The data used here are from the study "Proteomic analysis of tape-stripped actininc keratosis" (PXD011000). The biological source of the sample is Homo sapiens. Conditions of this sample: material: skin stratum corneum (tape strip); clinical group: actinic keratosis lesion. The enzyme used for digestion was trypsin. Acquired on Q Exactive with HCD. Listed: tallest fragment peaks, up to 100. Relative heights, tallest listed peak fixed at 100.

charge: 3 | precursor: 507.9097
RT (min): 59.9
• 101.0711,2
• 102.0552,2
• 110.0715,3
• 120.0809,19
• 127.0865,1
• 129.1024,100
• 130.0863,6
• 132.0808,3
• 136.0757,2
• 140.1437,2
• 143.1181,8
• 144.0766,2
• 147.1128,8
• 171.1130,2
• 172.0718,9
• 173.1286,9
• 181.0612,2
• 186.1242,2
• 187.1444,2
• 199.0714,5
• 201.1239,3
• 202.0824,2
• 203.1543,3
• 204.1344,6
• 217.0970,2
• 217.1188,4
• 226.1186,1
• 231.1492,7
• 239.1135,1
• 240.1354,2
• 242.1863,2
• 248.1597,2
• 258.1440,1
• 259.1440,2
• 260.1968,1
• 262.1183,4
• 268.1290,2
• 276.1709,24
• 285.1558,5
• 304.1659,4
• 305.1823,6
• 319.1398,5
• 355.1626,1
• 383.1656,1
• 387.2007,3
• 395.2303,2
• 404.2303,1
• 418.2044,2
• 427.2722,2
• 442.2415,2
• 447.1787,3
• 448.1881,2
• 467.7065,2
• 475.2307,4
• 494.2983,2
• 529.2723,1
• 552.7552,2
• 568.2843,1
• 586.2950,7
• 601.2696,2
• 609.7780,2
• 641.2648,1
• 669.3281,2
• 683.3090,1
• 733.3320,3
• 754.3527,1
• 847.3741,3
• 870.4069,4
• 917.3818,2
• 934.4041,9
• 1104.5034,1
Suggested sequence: [Carbamidomethyl]-VFNGLSNM[Oxidation]GSHTGK
Conf.: 90%
Chemical formula: C63H100N20O22S; Theoretical neutral mass: 1520.7042 Da; Precursor error: +2.0 ppm; Intensity explained: 82%; Bonds covered: 13 of 13; Measured neutral mass: 1520.707 Da; Order taken from the database: none
Ions assigned:
110.0715: imm H
120.0809: imm F
129.1024: a(1)
130.0863: y(1)-NH3
143.1181: int GL-CO
144.0766: int NG-CO
147.1128: y(1)
171.1130: int GL
172.0718: int NG
173.1286: int LS-CO
186.1242: y(2)-H2O
201.1239: int LS
202.0824: int SN
204.1344: y(2)
239.1135: int HT
240.1354: int GLS-H2O
258.1440: int GLS
262.1183: int FN
276.1709: a(2)
285.1558: int NGL
304.1659: b(2)
305.1823: y(3)
319.1398: int FNG
383.1656: int GSHT
418.2044: b(3)
442.2415: y(4)
467.7065: y(9)^2
475.2307: b(4)
529.2723: y(5)
552.7552: y(11)^2
568.2843: y(6)-H2O
586.2950: y(6)
601.2696: y(12)-NH3^2
609.7780: y(12)^2
669.3281: y(7)-CH4SO
683.3090: y(13)^2
733.3320: y(7)
847.3741: y(8)
870.4069: y(9)-CH4SO
917.3818: y(9)-NH3
934.4041: y(9)
1104.5034: y(11)